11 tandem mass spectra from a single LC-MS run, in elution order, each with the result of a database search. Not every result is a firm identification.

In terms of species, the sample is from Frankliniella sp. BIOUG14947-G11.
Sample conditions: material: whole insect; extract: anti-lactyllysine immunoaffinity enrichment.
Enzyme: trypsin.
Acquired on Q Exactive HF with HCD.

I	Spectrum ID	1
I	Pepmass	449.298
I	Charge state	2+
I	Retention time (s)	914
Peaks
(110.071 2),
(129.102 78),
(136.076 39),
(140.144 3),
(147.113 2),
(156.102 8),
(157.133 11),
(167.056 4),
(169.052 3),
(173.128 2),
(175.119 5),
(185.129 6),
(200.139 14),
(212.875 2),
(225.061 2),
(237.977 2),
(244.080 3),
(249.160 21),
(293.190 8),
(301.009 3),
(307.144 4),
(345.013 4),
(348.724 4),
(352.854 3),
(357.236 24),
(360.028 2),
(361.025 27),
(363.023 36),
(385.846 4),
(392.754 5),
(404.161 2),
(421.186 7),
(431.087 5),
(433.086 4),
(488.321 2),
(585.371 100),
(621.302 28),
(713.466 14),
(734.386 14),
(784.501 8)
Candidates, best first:
#1 LAKPK(+72.02)LR (probable, 85%)
Bonds covered: 5 of 6
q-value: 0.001
Protein: Cytochrome c oxidase subunit 6C (KUF71_004954, A0AAE1HZI2)
Marked peaks:
y1 175.119
y3 488.321
y4 585.371
y4²⁺ 293.190
y5 713.466
y5²⁺ 357.236
y6 784.501
y6²⁺ 392.754
b2 185.129
y5-NH3²⁺ 348.724
a2 157.133

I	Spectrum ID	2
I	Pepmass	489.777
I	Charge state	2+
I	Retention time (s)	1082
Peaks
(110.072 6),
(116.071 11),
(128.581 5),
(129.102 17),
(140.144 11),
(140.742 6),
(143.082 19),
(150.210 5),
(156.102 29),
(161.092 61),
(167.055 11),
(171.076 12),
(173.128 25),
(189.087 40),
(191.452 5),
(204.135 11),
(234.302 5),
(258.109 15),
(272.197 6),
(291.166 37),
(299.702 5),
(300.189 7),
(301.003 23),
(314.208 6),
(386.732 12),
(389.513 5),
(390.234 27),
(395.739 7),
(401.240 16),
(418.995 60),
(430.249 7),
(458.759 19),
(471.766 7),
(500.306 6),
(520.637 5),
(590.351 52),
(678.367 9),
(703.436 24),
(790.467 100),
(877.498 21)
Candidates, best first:
#1 TSSLK(+72.02)VSGK (probable, 90%)
Bonds covered: 7 of 8
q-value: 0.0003
Marked peaks:
y2 204.135
y3 291.166
y4 390.234
y5 590.351
y6 703.436
y7 790.467
y7²⁺ 395.739
y8 877.498
b2 189.087
y1-H2O 129.102
y7-H2O²⁺ 386.732
y8-H2O²⁺ 430.249
b2-H2O 171.076
b3-H2O 258.109
a2 161.092
internal K(+72.02)V-CO 272.197
internal K(+72.02)V 300.189
internal LK(+72.02) 314.208
internal SLK(+72.02) 401.240
internal SLK(+72.02)V 500.306

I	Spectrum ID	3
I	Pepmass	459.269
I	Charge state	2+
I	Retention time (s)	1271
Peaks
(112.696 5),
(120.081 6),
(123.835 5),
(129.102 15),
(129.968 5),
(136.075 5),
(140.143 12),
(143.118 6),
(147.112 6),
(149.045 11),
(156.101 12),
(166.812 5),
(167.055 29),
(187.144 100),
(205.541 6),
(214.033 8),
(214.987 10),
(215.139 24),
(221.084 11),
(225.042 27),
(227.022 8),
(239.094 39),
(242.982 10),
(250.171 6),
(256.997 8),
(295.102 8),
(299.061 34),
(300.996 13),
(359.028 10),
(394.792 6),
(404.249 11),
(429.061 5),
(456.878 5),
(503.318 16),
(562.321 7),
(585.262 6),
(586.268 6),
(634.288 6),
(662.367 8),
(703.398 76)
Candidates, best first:
#1 TIAEVGK(+72.02)K (probable, 90%)
Bonds covered: 4 of 7
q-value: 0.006
Protein: Aldo-keto reductase family 1 member B1-like (LOC113214979, A0A6J1TAI7)
Marked peaks:
y1 147.112
y3 404.249
y4 503.318
y6 703.398
b2 215.139
y1-H2O 129.102
a2 187.144

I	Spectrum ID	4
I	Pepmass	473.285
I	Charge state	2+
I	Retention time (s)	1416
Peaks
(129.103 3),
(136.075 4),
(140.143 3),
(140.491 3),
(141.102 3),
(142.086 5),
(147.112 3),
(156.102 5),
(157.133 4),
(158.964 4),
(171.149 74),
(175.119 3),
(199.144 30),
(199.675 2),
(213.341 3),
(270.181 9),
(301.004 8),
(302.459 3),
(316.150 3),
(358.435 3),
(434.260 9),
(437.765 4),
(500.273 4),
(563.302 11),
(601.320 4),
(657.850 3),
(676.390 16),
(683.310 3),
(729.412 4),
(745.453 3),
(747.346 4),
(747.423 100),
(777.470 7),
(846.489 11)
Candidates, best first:
#1 VVALEK(+58.01)TK (favoured, 75%)
Marked peaks:
y1 147.112
y3 434.260
y4 563.302
y5 676.390
y6 747.423
y7 846.489
b2 199.144
b3 270.181
y1-H2O 129.103
y6-H2O 729.412
a2 171.149
internal EK(+58.01) 316.150
internal ALEK(+58.01) 500.273

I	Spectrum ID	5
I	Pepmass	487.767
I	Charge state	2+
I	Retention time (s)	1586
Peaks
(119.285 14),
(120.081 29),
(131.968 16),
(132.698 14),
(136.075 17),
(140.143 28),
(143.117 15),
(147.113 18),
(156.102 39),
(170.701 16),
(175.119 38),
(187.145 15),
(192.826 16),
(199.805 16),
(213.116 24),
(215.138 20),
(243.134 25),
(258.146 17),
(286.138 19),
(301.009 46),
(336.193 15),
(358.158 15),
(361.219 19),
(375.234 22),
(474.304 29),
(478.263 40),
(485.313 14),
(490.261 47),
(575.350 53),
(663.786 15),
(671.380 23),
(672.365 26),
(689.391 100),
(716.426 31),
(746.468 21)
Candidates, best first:
#1 DGLNTVK(+72.02)R (probable, 90%)
Bonds covered: 5 of 7
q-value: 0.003
Marked peaks:
y1 175.119
y2 375.234
y3 474.304
y4 575.350
y5 689.391
b3 286.138
y5-H2O 671.380
y5-NH3 672.365
y5-H2O²⁺ 336.193
a3 258.146

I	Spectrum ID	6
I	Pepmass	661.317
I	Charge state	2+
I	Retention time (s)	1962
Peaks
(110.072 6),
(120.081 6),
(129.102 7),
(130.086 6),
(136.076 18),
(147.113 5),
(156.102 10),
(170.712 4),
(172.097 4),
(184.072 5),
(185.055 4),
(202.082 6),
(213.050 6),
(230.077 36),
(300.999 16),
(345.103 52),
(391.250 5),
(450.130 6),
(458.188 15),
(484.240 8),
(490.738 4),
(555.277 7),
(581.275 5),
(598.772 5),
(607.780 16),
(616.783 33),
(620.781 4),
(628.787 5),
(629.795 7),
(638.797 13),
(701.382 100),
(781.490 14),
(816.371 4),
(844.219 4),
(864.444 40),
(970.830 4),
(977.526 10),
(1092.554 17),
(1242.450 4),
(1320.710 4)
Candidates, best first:
#1 NDDLYPK(+72.02)DAAK (probable, 90%)
Bonds covered: 5 of 10
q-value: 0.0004
Protein: Glutathione S-transferase 1 (LOC113202715, A0A9C6XVB2)
Marked peaks:
y1 147.113
y6 701.382
y7 864.444
y8 977.526
y9 1092.554
b2 230.077
b3 345.103
b4 458.188
y1-H2O 129.102
y1-NH3 130.086
b2-NH3 213.050
a2 202.082
internal PK(+72.02)DA 484.240
internal PK(+72.02)DAA 555.277
imm Y 136.076

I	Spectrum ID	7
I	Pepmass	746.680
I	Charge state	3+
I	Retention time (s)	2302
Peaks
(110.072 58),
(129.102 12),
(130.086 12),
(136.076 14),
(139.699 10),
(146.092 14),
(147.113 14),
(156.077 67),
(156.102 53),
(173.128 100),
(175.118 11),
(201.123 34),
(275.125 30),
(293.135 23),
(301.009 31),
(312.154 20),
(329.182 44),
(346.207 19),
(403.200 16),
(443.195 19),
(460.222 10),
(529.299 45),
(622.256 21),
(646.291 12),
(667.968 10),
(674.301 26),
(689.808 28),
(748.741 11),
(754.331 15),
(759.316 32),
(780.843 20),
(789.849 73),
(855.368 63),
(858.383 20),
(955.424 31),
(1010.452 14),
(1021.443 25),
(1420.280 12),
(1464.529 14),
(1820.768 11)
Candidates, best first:
#1 SLQK(+72.02)MAESGNVYVHDVDHH (probable, 90%)
Bonds covered: 13 of 18
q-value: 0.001
Protein: Allergen Cr-PI-like (LOC113214392, A0A6J1TCU3)
Specificity: one end was not made by the enzyme
Marked peaks:
y1 156.077
y2 293.135
y5 622.256
y6 759.316
y7 858.383
y8 1021.443
y11²⁺ 646.291
y12²⁺ 689.808
y13²⁺ 754.331
y14²⁺ 789.849
y15²⁺ 855.368
y16²⁺ 955.424
b2 201.123
b3 329.182
b4 529.299
y2-H2O 275.125
y14-H2O²⁺ 780.843
y17-H2O²⁺ 1010.452
b3-NH3 312.154
a2 173.128
internal K(+72.02)MA 403.200
internal QK(+72.02)M 460.222
imm H 110.072
imm Y 136.076

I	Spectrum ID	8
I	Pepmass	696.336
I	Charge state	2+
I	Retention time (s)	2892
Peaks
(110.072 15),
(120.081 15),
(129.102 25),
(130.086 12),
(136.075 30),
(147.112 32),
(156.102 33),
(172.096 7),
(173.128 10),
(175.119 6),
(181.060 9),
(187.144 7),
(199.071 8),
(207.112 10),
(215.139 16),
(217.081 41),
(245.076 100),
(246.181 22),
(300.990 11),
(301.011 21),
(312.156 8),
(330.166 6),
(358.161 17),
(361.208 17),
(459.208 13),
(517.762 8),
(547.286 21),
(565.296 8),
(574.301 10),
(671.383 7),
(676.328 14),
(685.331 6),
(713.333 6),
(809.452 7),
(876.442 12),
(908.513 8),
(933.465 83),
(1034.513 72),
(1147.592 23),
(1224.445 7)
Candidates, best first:
#1 DELTGK(+72.02)EWDVK (probable, 90%)
Bonds covered: 9 of 10
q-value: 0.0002
Marked peaks:
y1 147.112
y2 246.181
y3 361.208
y4 547.286
y5 676.328
y6 876.442
y7 933.465
y8 1034.513
y8²⁺ 517.762
y9 1147.592
y9²⁺ 574.301
b2 245.076
b3 358.161
b4 459.208
y1-H2O 129.102
y1-NH3 130.086
y9-H2O²⁺ 565.296
a2 217.081
a3 330.166
internal LT-CO 187.144
internal LT 215.139

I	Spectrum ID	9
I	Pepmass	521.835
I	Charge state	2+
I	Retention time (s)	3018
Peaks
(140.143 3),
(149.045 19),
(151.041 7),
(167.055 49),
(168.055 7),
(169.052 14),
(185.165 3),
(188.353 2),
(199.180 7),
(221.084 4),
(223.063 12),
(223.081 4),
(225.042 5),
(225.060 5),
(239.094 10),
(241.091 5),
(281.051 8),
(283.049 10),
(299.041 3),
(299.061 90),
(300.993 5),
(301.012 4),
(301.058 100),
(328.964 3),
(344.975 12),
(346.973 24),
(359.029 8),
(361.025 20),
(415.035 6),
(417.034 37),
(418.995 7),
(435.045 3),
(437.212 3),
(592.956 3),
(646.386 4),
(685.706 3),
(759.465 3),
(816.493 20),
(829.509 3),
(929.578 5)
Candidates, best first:
#1 ILGLSK(+72.02)LAR (outside chance, 35%)
Marked peaks:
y5 646.386
y6 759.465
y7 816.493
y8 929.578
a2 199.180

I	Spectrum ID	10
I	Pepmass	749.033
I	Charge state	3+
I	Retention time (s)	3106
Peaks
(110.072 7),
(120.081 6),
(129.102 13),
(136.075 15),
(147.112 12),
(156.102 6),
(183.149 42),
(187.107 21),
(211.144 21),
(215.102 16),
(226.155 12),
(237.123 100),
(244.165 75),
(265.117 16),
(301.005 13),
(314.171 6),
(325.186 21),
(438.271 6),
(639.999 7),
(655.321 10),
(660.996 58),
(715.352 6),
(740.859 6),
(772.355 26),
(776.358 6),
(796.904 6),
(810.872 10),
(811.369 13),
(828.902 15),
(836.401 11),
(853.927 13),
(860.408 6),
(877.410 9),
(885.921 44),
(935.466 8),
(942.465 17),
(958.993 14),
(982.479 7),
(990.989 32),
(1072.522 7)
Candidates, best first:
#1 TYPLNLGNNWHVMM(+15.99)QSVPK (uncertain, 60%)
#2 TYPLNLGNNWHVM(+15.99)MQSVPK (outside chance, 35%)
The peaks do not settle the modification site.
Marked peaks (top candidate):
y1 147.112
y2 244.165
y7 836.401
y8 935.466
y9 1072.522
y13²⁺ 772.355
y14²⁺ 828.902
y15²⁺ 885.921
y16²⁺ 942.465
y17²⁺ 990.989
y17³⁺ 660.996
y18³⁺ 715.352
b2 265.117
y1-H2O 129.102
y2-H2O 226.155
y14-CH4SO²⁺ 796.904
y15-CH4SO²⁺ 853.927
y15-NH3²⁺ 877.410
y17-CH4SO²⁺ 958.993
y17-NH3²⁺ 982.479
a2 237.123
internal PL-CO 183.149
internal SV 187.107
internal PL 211.144
internal PLN 325.186
internal PLNL 438.271
imm H 110.072
imm Y 136.075

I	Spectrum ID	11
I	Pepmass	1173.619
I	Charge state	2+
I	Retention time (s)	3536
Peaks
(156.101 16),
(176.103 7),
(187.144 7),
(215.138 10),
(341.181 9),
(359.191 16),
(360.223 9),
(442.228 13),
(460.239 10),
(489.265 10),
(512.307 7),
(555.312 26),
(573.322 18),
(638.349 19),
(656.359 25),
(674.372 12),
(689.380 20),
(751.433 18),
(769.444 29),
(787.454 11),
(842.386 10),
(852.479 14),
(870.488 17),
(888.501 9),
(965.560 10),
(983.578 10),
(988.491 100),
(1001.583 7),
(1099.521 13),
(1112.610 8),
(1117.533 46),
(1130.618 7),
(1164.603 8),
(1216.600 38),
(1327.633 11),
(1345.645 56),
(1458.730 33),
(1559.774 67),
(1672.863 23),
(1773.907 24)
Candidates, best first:
#1 TLTGK(+72.02)TITLEVEPSDSIENVK (probable, 90%)
Bonds covered: 12 of 20
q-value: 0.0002
Marked peaks:
y3 360.223
y4 489.265
y6 689.380
y9 988.491
y10 1117.533
y11 1216.600
y12 1345.645
y13 1458.730
y14 1559.774
y15 1672.863
y16 1773.907
b2 215.138
b5 573.322
b6 674.372
b7 787.454
b8 888.501
b9 1001.583
b10 1130.618
y10-H2O 1099.521
y12-H2O 1327.633
b5-H2O 555.312
b6-H2O 656.359
b7-H2O 769.444
b8-H2O 870.488
b9-H2O 983.578
b10-H2O 1112.610
a2 187.144
precursor-H2O²⁺ 1164.603
internal TGK(+72.02)-H2O 341.181
internal TGK(+72.02) 359.191
internal TGK(+72.02)T 460.239